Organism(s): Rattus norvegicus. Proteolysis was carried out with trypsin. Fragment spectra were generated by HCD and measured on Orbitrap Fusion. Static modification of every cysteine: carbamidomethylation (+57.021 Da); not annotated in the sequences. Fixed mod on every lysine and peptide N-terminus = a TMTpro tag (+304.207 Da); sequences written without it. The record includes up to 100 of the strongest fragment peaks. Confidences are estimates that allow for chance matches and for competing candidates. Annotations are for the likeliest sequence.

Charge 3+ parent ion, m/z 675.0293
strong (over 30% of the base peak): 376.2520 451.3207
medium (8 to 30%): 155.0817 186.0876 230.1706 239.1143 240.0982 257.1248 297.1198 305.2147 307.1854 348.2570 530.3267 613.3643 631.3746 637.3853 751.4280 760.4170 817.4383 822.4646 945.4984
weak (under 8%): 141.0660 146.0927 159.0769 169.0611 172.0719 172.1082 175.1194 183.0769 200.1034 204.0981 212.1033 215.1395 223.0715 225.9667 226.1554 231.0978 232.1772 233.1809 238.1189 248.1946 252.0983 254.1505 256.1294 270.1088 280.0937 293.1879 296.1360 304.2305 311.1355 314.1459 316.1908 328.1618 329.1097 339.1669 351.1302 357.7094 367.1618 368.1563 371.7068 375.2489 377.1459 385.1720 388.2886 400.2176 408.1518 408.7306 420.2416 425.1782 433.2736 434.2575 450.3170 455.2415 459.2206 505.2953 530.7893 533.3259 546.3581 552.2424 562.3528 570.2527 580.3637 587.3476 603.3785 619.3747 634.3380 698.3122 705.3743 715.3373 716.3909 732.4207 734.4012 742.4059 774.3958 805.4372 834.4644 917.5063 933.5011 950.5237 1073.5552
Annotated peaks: [(451.3207, "y1 +K"), (580.3637, "y2 +E"), (637.3853, "y3 +G"), (751.4280, "y4 +N"), (822.4646, "y5 +A"), (950.5237, "y6 +Q"), (376.2520, "b1 +A"), (530.3267, "b3 +PG"), (631.3746, "b4 +T"), (760.4170, "b5 +E"), (817.4383, "b6 +G"), (945.4984, "b7 +Q"), (1073.5552, "b8 +Q"), (562.3528, "y2-H2O"), (619.3747, "y3-H2O"), (734.4012, "y4-NH3"), (805.4372, "y5-NH3"), (933.5011, "y6-NH3"), (530.7893, "y7-H2O^2"), (613.3643, "b4-H2O"), (742.4059, "b5-H2O"), (348.2570, "a1"), (603.3785, "a4"), (732.4207, "a5"), (917.5063, "a7"), (141.0660, "int. GT-H2O"), (155.0817, "int. PG"), (159.0769, "int. GT"), (172.0719, "int. NG"), (172.1082, "int. QA-CO"), (186.0876, "int. GQ"), (200.1034, "int. QA"), (231.0978, "int. TE"), (238.1189, "int. PGT-H2O"), (256.1294, "int. PGT"), (257.1248, "int. QQ"), (314.1459, "int. GQQ"), (328.1618, "int. QQA"), (385.1720, "int. PGTE"), (570.2527, "int. PGTEGQ"), (305.2147, "tag ion")]
Matches: {"APGTEGQQQANGEK": "99%"}
Mods: only the fixed ones
Elemental formula: C72[13C]14H141N21[15N]4O30
Precursor mass error: +1.7 ppm
Share of listed intensity explained: 66%
Source protein: Protein lifeguard 2 (Faim2, O88407)
Position in protein: 12-25
Taxon: Rattus norvegicus
Measured neutral mass: 2022.066 Da
Stretches of unproven order: P2-G3